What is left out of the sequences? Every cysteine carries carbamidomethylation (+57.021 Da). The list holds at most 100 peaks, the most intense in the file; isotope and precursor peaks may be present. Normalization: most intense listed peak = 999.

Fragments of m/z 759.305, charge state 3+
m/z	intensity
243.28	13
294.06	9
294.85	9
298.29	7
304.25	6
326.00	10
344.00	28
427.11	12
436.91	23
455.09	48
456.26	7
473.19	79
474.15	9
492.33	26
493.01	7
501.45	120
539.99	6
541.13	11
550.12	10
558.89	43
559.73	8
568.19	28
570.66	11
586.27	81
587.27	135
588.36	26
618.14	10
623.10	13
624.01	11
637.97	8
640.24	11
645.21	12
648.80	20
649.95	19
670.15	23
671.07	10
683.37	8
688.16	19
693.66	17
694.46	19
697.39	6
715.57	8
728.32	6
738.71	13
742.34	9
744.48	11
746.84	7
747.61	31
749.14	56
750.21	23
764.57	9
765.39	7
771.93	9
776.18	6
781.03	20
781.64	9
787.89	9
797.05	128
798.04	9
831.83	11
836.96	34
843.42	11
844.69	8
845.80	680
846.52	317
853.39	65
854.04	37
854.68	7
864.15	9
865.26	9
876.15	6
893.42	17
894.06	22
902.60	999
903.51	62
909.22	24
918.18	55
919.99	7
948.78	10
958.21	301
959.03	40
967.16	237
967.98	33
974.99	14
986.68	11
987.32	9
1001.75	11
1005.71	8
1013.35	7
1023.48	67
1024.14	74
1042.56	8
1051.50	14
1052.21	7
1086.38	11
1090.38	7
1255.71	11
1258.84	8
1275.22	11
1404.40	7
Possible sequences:
1. DDLELYDS(+79.97)EDEREPWER, 0.95
Modified residues: phosphorylation on S8 | Chemical formula: C93H135N24O41P | Calculated mass: 2274.8954 Da | Neutral mass: 2274.893 Da | Order not shown by the fragments: Y6-E9, R12-E13, P14-R17
Assigned peaks: 344.00 [b3], 436.91 [y6^2], 455.09 [b4-H2O], 456.26 [b4-H2O 13C], 473.19 [b4], 474.15 [b4 13C], 501.45 [y7^2], 558.89 [y8^2], 568.19 [b5-H2O], 586.27 [b5], 587.27 [y4], 588.36 [y4 13C], 797.05 [y12-H3PO4^2], 845.80 [y12^2 or b13^2], 853.39 [y13-H3PO4^2], 902.60 [y13^2], 967.16 [y14^2], 1023.48 [y15^2]

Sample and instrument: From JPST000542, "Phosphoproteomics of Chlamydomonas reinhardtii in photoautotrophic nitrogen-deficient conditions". Conditions of this sample: organism: Chlamydomonas reinhardtii; material: cells; medium: photoautotrophic, nitrogen-deficient, air with 5% CO2. The peptides come from proteins digested with trypsin. These spectra were measured on LTQ Orbitrap. Fragments were measured at unit resolution, so match them within 0.5 m/z.